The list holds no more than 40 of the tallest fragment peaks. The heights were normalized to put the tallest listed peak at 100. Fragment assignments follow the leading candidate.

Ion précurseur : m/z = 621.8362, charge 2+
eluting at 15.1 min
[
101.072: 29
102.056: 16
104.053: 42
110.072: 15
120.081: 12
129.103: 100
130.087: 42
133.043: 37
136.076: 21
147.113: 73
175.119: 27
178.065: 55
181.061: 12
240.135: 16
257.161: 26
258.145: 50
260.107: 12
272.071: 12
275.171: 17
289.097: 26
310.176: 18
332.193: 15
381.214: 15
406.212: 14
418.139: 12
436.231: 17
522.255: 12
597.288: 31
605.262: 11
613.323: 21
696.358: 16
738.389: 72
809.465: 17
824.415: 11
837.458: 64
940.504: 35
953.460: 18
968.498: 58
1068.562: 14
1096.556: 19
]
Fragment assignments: 101.072 -> immonium Q, 102.056 -> immonium E, 104.053 -> immonium M, 129.103 -> y(1)-H2O, 130.087 -> y(1)-NH3, 147.113 -> y(1), 257.161 -> y(2)-H2O, 258.145 -> y(2)-NH3, 260.107 -> int(MQ), 275.171 -> y(2), 406.212 -> y(3), 613.323 -> precursor-NH3(2+), 738.389 -> b(6), 809.465 -> a(7), 837.458 -> b(7), 940.504 -> a(8), 968.498 -> b(8), 1068.562 -> a(9), 1096.556 -> b(9)
Putative peptide: RPQNLEVMQK
Confidence: 90%
Mods: none | Calculated mass: 1241.6550 Da | Intensity explained: 64% | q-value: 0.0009 | Neutral mass: 1241.658 Da

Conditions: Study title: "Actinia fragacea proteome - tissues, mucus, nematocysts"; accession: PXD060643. The sample was prepared from Actinia fragacea. Experimental condition: extract: SDT buffer protein extract, trypsin digest. The proteins underwent trypsin digestion. Instrument: Q Exactive HF; fragmentation: HCD.